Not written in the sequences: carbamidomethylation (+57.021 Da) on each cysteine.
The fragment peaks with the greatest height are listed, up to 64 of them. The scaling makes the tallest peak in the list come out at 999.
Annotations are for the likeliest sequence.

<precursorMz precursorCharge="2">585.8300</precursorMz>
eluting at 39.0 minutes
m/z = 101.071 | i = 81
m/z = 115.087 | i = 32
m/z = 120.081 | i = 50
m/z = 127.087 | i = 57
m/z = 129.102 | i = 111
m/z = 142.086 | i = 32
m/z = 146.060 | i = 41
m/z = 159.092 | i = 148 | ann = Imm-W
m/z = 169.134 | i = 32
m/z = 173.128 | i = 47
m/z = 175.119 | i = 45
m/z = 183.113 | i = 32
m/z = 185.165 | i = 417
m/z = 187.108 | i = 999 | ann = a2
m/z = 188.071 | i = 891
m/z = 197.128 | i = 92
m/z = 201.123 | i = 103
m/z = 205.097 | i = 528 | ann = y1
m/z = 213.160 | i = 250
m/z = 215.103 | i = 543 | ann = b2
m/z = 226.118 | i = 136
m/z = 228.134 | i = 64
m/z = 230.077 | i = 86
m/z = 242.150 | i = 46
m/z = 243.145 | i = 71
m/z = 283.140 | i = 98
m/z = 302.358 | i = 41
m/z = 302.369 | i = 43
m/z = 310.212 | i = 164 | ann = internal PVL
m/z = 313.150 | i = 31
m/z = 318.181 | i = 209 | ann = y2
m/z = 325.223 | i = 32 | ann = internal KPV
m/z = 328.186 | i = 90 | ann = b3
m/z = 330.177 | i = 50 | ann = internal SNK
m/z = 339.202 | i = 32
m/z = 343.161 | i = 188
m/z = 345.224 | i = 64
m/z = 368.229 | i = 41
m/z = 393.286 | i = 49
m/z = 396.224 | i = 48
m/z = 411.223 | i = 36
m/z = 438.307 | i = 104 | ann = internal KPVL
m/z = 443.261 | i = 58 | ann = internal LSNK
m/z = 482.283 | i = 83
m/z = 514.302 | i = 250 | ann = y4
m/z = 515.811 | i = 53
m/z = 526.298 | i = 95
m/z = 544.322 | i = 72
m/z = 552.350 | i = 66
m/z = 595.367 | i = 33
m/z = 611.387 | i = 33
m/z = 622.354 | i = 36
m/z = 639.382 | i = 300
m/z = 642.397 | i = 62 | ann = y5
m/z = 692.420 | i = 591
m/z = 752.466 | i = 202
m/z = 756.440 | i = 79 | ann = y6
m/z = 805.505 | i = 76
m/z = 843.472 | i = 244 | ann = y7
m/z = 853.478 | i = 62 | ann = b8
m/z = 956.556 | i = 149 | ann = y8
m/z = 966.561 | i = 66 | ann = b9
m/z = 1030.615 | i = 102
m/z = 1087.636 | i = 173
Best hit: DVLSNKPVLW 0.99
Chemical formula: C55H87N13O15 | Calculated monoisotopic mass: 1169.6445 Da | Error: +0.8 ppm | Explained intensity: 42% | Cleavages seen: 7 of 9 | Neutral mass: 1169.645 Da

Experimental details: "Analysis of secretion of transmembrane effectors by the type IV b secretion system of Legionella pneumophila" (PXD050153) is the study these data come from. Organism(s): Legionella pneumophila. Digestion: trypsin. Instrument: Q Exactive (fragmentation by HCD).